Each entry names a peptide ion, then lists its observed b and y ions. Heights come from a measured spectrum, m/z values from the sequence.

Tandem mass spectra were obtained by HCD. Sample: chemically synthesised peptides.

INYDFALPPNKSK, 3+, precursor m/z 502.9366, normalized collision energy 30
147.113=2.0 "y1"
228.134=8.0 "b2"
234.145=2.0 "y2"
335.698=31.0 "y6^2+"
362.240=2.0 "y3"
392.240=2.0 "y7^2+"
501.293=5.0 "y9^2+"
506.225=2.0 "b4"
558.806=3.0 "y10^2+"
573.336=22.0 "y5"
640.338=9.0 "y11^2+"
653.293=2.0 "b5"
670.388=100.0 "y6"
697.359=17.0 "y12^2+"
724.330=12.0 "b6"
783.472=9.0 "y7"
854.509=6.0 "y8"
1001.578=4.0 "y9"
1116.605=5.0 "y10"

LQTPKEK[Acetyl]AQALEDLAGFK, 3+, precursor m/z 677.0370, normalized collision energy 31
147.113=23.0 "y1"
242.150=86.0 "b2"
294.181=13.0 "y2"
343.198=22.0 "b3"
351.203=28.0 "y3"
422.240=28.0 "y4"
469.769=4.0 "b8^2+"
535.324=24.0 "y5"
569.317=6.0 "b10^2+"
650.351=33.0 "y6"
697.388=19.0 "b6"
779.393=66.0 "y7"
795.430=40.0 "y14^2+"
843.957=100.0 "y15^2+"
892.477=59.0 "y8"
894.481=92.0 "y16^2+"
938.531=15.0 "b8"
963.515=60.0 "y9"
1091.573=21.0 "y10"
1162.610=15.0 "y11"
1332.716=6.0 "y12"
1461.758=7.0 "y13"

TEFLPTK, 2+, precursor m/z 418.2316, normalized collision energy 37
147.113=27.0 "y1"
231.098=25.0 "b2"
248.160=35.0 "y2"
345.213=100.0 "y3"
378.166=3.0 "b3"
458.297=10.0 "y4"
605.366=5.0 "y5"
734.408=1.0 "y6"

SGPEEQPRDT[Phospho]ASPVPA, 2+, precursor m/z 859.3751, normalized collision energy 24
187.108=100.0 "y2"
371.156=1.0 "b4"
383.229=9.0 "y4"
470.261=3.0 "y5"
500.199=4.0 "b5"
628.257=5.0 "b6"
668.264=6.0 "b12^2+"
716.791=5.0 "b13^2+"
766.325=36.0 "b14^2+"
787.348=4.0 "y14^2+"
814.851=3.0 "b15^2+"
996.438=1.0 "b9"
1090.493=11.0 "y10"
1177.452=1.0 "b10"
1218.551=2.0 "y11"
1248.489=4.0 "b11"
1335.521=12.0 "b12"
1531.642=50.0 "b14"

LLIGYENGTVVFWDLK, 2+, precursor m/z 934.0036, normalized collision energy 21
147.113=8.0 "y1"
227.175=47.0 "b2"
260.197=14.0 "y2"
340.259=19.0 "b3"
375.224=31.0 "y3"
397.281=10.0 "b4"
560.344=15.0 "b5"
561.303=29.0 "y4"
689.387=18.0 "b6"
708.372=57.0 "y5"
764.378=6.0 "y13^2+"
803.430=14.0 "b7"
807.440=34.0 "y6"
820.920=100.0 "y14^2+"
860.451=3.0 "b8"
877.462=9.0 "y15^2+"
906.508=15.0 "y7"
961.499=3.0 "b9"
1007.556=9.0 "y8"
1060.567=11.0 "b10"
1064.578=21.0 "y9"
1159.636=17.0 "b11"
1178.620=28.0 "y10"
1306.704=9.0 "b12"
1307.663=35.0 "y11"
1470.726=9.0 "y12"
1527.748=25.0 "y13"
1640.832=2.0 "y14"

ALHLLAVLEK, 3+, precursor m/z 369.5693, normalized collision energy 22
147.113=22.0 "y1"
185.128=2.0 "b2"
195.123=10.0 "y3^2+"
244.658=18.0 "y4^2+"
274.681=4.0 "b5^2+"
276.155=26.0 "y2"
280.176=3.0 "y5^2+"
310.200=5.0 "b6^2+"
322.187=17.0 "b3"
389.239=100.0 "y3"
435.271=27.0 "b4"
461.790=13.0 "y8^2+"
488.308=44.0 "y4"
518.332=13.0 "y9^2+"
548.355=33.0 "b5"
559.345=28.0 "y5"
619.393=61.0 "b6"
672.429=2.0 "y6"
718.461=7.0 "b7"
785.513=3.0 "y7"

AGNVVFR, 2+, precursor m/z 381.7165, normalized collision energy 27
129.066=19.0 "b2"
175.119=21.0 "y1"
243.109=35.0 "b3"
322.187=46.0 "y2"
342.177=6.0 "b4"
421.256=100.0 "y3"
520.324=39.0 "y4"
634.367=32.0 "y5"
691.389=36.0 "y6"

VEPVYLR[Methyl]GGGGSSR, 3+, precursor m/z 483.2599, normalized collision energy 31
175.119=1.0 "y1"
229.118=9.0 "b2"
374.196=2.0 "y8^2+"
430.738=5.0 "y9^2+"
512.270=52.0 "y10^2+"
561.804=29.0 "y11^2+"
577.269=3.0 "y7"
610.331=100.0 "y12^2+"
674.852=4.0 "y13^2+"

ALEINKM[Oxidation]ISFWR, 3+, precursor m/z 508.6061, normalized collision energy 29
175.119=17.0 "y1"
185.128=60.0 "b2"
314.171=14.0 "b3"
361.198=23.0 "y2"
492.260=8.0 "y7^2+"
508.267=78.0 "y3"
549.282=61.0 "y8^2+"
595.299=100.0 "y4"
605.824=26.0 "y9^2+"
670.345=15.0 "y10^2+"
708.383=49.0 "y5"
726.887=7.0 "y11^2+"
816.428=6.0 "b7"
855.418=38.0 "y6"
1097.556=5.0 "y8"

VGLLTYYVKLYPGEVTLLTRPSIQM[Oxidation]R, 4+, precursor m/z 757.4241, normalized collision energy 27
157.097=8.0 "b2"
175.119=2.0 "y1"
270.181=38.0 "b3"
383.265=10.0 "b4"
484.313=5.0 "b5"
502.769=3.0 "y8^2+"
559.311=5.0 "y9^2+"
571.982=43.0 "y15^3+"
575.847=4.0 "b10^2+"
615.853=5.0 "y10^2+"
626.336=6.0 "y16^3+"
647.376=3.0 "b6"
666.377=16.0 "y11^2+"
706.729=9.0 "y18^3+"
715.911=8.0 "y12^2+"
739.752=6.0 "y19^3+"
747.382=2.0 "y6"
780.432=5.0 "y13^2+"
794.107=16.0 "y20^3+"
808.943=15.0 "y14^2+"
810.440=5.0 "b7"
848.471=29.0 "b15^2+"
857.469=100.0 "y15^2+"
882.144=59.0 "y22^3+"
909.508=4.0 "b8"
919.838=31.0 "y23^3+"
939.001=23.0 "y16^2+"
951.526=1.0 "b25^3+"
955.537=6.0 "b17^2+"
957.533=8.0 "y24^3+"
976.540=23.0 "y25^3+"
995.543=15.0 "y17^2+"
1037.603=3.0 "b9"
1059.591=9.0 "y18^2+"
1109.125=2.0 "y19^2+"
1150.687=11.0 "b10"
1313.750=7.0 "b11"

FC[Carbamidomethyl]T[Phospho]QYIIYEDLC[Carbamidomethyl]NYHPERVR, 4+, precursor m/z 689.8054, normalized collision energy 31
175.119=5.0 "y1"
308.106=2.0 "b2"
328.696=2.0 "y5^2+"
430.288=3.0 "y3"
478.757=2.0 "y7^2+"
535.778=2.0 "y8^2+"
584.270=2.0 "y13^3+"
615.793=15.0 "y9^2+"
617.179=7.0 "b4"
656.384=3.0 "y5"
672.336=25.0 "y10^2+"
729.849=40.0 "y11^2+"
780.242=23.0 "b5"
794.370=55.0 "y12^2+"
875.902=100.0 "y13^2+"
893.326=10.0 "b6"
932.444=38.0 "y14^2+"
988.986=2.0 "y15^2+"
1006.410=3.0 "b7"

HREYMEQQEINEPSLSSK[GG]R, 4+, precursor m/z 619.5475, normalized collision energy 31
175.119=6.0 "y1"
294.167=3.0 "b2"
296.164=2.0 "y4^2+"
352.706=6.0 "y5^2+"
359.160=4.0 "b5^2+"
411.177=5.0 "b9^3+"
417.257=4.0 "y2"
423.210=3.0 "b3"
423.682=10.0 "b6^2+"
444.749=62.0 "y7^2+"
487.711=19.0 "b7^2+"
504.289=25.0 "y3"
529.900=10.0 "b12^3+"
551.740=29.0 "b8^2+"
586.273=5.0 "b4"
591.321=93.0 "y4"
616.262=100.0 "b9^2+"
672.804=33.0 "b10^2+"
704.405=38.0 "y5"
717.314=6.0 "b5"
729.825=46.0 "b11^2+"
791.437=37.0 "y6"
794.346=65.0 "b12^2+"
846.356=14.0 "b6"
886.389=10.0 "b14^2+"
888.490=59.0 "y7"
974.415=9.0 "b7"
1017.532=4.0 "y8"
1102.474=4.0 "b8"
1131.575=4.0 "y9"
1231.516=6.0 "b9"
1344.600=6.0 "b10"

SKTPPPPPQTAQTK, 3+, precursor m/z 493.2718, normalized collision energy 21
216.134=9.0 "b2"
256.147=27.0 "b5^2+"
304.674=100.0 "b6^2+"
317.182=5.0 "b3"
353.200=42.0 "b7^2+"
387.211=4.0 "y7^2+"
401.727=4.0 "b8^2+"
414.235=7.0 "b4"
435.738=17.0 "y8^2+"
447.256=3.0 "y4"
465.756=5.0 "b9^2+"
484.264=11.0 "y9^2+"
511.287=27.0 "b5"
516.280=2.0 "b10^2+"
532.790=11.0 "y10^2+"
548.304=12.0 "y5"
581.317=16.0 "y11^2+"
608.340=11.0 "b6"
631.841=10.0 "y12^2+"
676.362=9.0 "y6"
705.393=1.0 "b7"
773.415=82.0 "y7"
870.468=33.0 "y8"
967.521=3.0 "y9"
1064.573=1.0 "y10"